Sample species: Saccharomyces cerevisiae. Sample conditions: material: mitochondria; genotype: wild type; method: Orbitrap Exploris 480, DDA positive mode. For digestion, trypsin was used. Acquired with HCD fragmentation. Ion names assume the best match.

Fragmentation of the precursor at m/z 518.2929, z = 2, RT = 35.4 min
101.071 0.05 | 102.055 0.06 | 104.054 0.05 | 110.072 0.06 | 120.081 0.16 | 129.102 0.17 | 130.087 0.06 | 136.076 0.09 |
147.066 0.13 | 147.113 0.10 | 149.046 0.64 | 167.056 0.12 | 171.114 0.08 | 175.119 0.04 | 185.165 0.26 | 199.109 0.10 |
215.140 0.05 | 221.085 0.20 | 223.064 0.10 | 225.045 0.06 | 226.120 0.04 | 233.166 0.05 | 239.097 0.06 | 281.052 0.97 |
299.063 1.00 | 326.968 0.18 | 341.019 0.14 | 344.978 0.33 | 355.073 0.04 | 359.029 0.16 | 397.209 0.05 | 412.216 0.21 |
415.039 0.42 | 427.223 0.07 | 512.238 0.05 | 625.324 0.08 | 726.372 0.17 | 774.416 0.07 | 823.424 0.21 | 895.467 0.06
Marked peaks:
147.11 y1+
397.21 y3+
512.24 y4+
625.32 y5+
726.37 y6+
823.42 y7+
412.22 y7++
129.10 y1-H2O+
130.09 y1-NH3+
185.17 a2+
136.08 Imm-Y
Putative peptide: LVPTLDYSK (prob. 0.99)
PTMs: none | Elemental formula: C48H78N10O15 | Calculated monoisotopic mass: 1034.5648 Da | Mass error: +6.2 ppm | Share of listed intensity explained: 21% | Organism: Saccharomyces cerevisiae | Observed mass: 1034.571 Da | Stretches of unproven order: L1-V2, Y7-S8